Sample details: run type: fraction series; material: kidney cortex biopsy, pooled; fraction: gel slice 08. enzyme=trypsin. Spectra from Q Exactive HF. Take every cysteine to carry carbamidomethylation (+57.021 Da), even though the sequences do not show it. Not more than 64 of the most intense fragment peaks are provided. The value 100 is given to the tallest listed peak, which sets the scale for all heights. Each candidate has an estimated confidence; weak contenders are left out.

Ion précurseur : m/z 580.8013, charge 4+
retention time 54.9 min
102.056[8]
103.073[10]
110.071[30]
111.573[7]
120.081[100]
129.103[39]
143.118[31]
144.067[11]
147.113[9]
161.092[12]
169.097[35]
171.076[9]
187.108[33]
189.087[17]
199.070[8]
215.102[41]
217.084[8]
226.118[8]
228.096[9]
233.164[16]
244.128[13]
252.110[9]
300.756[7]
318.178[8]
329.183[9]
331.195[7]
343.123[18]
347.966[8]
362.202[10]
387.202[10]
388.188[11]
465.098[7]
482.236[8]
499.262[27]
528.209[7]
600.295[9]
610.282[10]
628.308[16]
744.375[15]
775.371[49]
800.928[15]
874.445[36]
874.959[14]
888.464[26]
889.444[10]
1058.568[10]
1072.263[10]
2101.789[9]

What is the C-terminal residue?
K = lysine.

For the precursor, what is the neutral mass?
The value is 2319.176 Da, the product of (m/z − 1.00728) and 4.

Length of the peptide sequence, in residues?
21 amino acid residues.

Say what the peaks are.
immonium E at 102.06; immonium H at 110.07; immonium F at 120.08; y1-H2O at 129.10; y1 at 147.11; int(TS-CO) at 161.09; int(TS-H2O) at 171.08; a2 at 187.11; int(TS) at 189.09; int(DT-H2O) at 199.07; b2 at 215.10; int(DT) at 217.08; int(DK) at 244.13; int(HN) at 252.11; y3 at 362.20; y6^2+ at 388.19; y4-NH3 at 482.24; y4 at 499.26; y5 at 628.31; y13^2+ at 744.38; y6 at 775.37; y14^2+ at 800.93; y15^2+ at 874.45; y7 at 888.46; y9 at 1058.57

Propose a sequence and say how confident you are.
VDTSGIFLDKGEGLIFEHNTK
Posterior probability: 99%

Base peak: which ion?
Ion immonium F is the peak at m/z 120.081: the immonium ion of phenylalanine.

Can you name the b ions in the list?
b2.

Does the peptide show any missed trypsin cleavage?
After K10; 1 in total.